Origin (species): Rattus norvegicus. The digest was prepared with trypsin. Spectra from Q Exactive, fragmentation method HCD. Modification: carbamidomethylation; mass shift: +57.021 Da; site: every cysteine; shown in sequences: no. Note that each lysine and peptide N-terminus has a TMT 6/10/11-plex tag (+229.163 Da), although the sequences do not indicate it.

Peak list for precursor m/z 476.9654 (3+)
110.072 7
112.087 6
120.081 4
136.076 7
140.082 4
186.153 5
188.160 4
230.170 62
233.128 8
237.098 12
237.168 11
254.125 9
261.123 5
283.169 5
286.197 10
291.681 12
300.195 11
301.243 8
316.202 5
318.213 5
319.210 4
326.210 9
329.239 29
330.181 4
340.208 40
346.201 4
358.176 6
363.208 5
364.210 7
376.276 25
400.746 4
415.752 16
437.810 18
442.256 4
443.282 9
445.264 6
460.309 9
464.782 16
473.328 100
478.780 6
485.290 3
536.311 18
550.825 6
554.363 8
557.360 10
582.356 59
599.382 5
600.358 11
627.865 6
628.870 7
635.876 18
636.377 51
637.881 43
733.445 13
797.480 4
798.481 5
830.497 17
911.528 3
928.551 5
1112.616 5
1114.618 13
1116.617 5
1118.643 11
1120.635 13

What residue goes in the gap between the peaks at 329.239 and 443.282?
The observed gap, 114.043, agrees with the residue mass of asparagine (N), 114.043.

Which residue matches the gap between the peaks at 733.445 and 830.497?
Spacing 97.052 -> proline (P), residue mass 97.053.

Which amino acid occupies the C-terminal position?
Lysine, symbol K.

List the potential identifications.
* VNRPPYPK - 90%

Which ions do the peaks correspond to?
376.276 → y1
473.328 → y2
237.168 → y2^2+
733.445 → y4
830.497 → y5
415.752 → y5^2+
550.825 → y7^2+
329.239 → b1
443.282 → b2
599.382 → b3
300.195 → b3^2+
478.780 → b6^2+
485.290 → y6-NH3^2+
582.356 → b3-NH3
291.681 → b3-NH3^2+
340.208 → b4-NH3^2+
301.243 → a1
233.128 → int(PY-CO)
261.123 → int(PY)
358.176 → int(PPY)
112.087 → imm R-NH3
136.076 → imm Y
230.170 → intact tag

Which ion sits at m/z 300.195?
m/z 300.195 = b3^2+; the first 3 residues (VNR), charge 2+.